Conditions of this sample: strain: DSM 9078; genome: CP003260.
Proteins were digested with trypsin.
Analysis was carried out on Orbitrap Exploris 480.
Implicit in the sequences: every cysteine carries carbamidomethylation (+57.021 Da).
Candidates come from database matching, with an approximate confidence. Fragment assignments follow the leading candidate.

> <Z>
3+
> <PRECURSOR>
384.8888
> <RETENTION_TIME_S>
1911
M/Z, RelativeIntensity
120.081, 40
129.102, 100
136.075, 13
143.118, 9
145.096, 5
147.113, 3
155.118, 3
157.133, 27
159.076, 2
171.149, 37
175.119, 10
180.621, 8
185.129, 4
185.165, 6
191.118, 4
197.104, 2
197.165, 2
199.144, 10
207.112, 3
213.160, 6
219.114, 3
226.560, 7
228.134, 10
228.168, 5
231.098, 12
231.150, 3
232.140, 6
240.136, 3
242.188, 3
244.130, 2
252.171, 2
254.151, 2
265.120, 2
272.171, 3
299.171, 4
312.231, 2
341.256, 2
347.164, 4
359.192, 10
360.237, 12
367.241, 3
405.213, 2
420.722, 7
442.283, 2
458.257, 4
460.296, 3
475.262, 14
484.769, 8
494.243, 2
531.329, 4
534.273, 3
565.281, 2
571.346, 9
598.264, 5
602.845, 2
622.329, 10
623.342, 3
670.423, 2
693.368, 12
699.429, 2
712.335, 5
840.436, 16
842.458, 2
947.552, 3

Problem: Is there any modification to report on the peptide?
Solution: No, none to report.

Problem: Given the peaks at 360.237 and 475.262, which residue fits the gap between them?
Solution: Here the gap is 115.025, a match for aspartate (D) with its residue mass of 115.027.

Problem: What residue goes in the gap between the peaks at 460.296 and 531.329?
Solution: gap=71.033; residue=alanine (A); residue mass=71.037

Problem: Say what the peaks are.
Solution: F immonium (120.08) | y1-H2O (129.10) | y1 (147.11) | a2 (157.13) | y3^2 (180.62) | b2 (185.13) | y3 (360.24) | y7^2 (420.72) | b4-H2O (442.28) | b4 (460.30) | y4 (475.26) | y8^2 (484.77) | b5 (531.33) | y5 (622.33) | y6 (693.37) | y7 (840.44)

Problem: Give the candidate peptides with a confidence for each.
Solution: ALKFAFDGRK
Estimated confidence: confident, 99%
Competing matches: none close

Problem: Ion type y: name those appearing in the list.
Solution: y1, y3, y4, y5, y6, y7 and y8.

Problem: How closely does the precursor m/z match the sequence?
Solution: Calculation gives m/z 384.8890, hence an error of -0.5 ppm.

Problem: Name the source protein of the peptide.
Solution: Large ribosomal subunit protein bL20 (rplT, H9UA49), residues 41 to 50.